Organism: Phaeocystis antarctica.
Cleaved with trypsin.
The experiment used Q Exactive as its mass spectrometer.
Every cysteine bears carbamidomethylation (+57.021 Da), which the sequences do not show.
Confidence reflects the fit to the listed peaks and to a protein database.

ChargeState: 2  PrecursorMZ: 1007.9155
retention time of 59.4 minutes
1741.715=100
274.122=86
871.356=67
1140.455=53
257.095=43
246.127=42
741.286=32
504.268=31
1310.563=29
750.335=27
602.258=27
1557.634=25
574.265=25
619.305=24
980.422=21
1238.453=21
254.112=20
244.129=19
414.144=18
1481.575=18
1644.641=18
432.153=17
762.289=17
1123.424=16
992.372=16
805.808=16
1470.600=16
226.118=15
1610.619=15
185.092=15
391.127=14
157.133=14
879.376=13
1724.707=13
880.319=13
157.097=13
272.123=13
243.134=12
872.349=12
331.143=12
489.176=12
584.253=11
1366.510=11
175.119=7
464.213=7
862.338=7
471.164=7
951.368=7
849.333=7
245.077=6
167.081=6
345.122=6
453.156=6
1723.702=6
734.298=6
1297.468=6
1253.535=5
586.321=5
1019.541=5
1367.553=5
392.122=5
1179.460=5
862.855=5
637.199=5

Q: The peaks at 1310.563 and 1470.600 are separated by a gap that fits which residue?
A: Here the gap is 160.037, a match for cysteine (C) with carbamidomethylation with its residue mass of 160.031.

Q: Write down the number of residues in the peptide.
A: 17 amino acid residues.

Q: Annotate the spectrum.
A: 504.268 y4, 619.305 y5, 750.335 y6, 879.376 y7, 980.422 y8, 1140.455 y9, 1253.535 y10, 1310.563 y11, 1470.600 y12, 1557.634 y13, 1644.641 y14, 1741.715 y15, 871.356 y15 2+, 951.368 y16 2+, 274.122 b2, 762.289 b7, 243.134 y2-H2O, 602.258 y5-NH3, 862.338 y7-NH3, 1123.424 y9-NH3, 1723.702 y15-H2O, 1724.707 y15-NH3, 862.855 y15-NH3 2+, 246.127 a2, 734.298 a7, 157.097 int. PS-CO, 167.081 int. PS-H2O, 185.092 int. PS, 244.129 int. DK, 245.077 int. DE, 254.112 int. PSS-H2O, 272.123 int. PSS, 331.143 int. CGI, 345.122 int. CPS, 391.127 int. CTE, 392.122 int. SSCG, 432.153 int. CPSS, 489.176 int. PSSCG

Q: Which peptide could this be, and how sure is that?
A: {"ICPSSCGICTEMDKDEL": 0.99}

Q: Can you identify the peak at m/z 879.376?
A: The identity of the m/z 879.376 peak is y7: the last 7 residues (EMDKDEL), charge 1+.